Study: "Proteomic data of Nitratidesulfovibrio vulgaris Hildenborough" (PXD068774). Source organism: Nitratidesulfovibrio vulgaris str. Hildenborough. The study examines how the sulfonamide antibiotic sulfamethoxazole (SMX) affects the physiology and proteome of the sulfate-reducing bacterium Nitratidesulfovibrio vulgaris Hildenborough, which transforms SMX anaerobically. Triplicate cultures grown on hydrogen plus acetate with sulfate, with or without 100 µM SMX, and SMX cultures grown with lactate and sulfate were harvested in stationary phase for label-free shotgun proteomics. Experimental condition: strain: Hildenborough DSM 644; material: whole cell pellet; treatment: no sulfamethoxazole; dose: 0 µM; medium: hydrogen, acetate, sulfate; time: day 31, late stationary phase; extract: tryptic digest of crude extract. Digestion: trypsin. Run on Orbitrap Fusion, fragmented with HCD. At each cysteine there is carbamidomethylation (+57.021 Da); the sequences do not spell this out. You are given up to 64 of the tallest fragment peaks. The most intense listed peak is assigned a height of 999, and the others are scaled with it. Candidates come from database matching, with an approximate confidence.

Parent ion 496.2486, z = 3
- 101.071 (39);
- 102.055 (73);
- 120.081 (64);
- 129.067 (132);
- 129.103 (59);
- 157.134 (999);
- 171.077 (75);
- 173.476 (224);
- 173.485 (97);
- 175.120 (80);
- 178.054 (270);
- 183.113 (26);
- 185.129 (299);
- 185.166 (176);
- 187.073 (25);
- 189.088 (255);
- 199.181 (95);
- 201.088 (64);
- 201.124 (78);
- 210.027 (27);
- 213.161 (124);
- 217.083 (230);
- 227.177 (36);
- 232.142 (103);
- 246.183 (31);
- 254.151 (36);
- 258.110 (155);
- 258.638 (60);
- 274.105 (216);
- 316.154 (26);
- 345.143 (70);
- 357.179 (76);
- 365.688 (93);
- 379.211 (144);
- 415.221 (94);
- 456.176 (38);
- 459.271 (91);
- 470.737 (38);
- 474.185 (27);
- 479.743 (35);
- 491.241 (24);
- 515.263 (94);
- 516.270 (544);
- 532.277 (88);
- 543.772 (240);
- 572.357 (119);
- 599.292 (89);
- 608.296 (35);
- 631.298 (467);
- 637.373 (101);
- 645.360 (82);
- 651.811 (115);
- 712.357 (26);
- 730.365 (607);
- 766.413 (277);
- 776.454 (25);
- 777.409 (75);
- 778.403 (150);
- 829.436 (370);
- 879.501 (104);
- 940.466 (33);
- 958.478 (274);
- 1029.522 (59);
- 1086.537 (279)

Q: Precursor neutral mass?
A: It is 1485.724 Da, since (m/z − 1.00728) × 3 gives that value.

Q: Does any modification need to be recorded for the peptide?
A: Modifications to report: none.

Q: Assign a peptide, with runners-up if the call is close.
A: ALSEGAEVVDHFGR
Estimated probability: 99%

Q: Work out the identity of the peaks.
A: 101.071 = internal GA-CO; 102.055 = E immonium; 120.081 = F immonium; 129.067 = internal GA; 157.134 = a2; 175.120 = y1; 183.113 = internal LS-H2O; 185.129 = b2; 187.073 = internal EG; 189.088 = internal SE-CO; 201.088 = internal AE; 201.124 = internal LS; 217.083 = internal SE; 232.142 = y2; 254.151 = b3-H2O; 258.110 = internal EGA; 258.638 = y4(2+); 274.105 = internal SEG; 316.154 = y5(2+); 345.143 = internal SEGA; 357.179 = internal GAEV; 365.688 = y6(2+); 379.211 = y3; 415.221 = y7(2+); 470.737 = y8-H2O(2+); 479.743 = y8(2+); 515.263 = y9(2+); 516.270 = y4; 543.772 = y10(2+); 599.292 = y11-H2O(2+); 608.296 = y11(2+); 631.298 = y5; 651.811 = y12(2+); 712.357 = y6-H2O; 730.365 = y6; 829.436 = y7; 940.466 = y8-H2O; 958.478 = y8; 1029.522 = y9; 1086.537 = y10

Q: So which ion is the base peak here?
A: Ion: a2. m/z: 157.134. Corresponds to the first 2 residues (AL), charge 1+, minus CO.

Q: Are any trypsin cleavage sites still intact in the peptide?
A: No site was missed.

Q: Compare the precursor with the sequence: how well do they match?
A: Expected m/z 496.2477; deviation +1.9 ppm.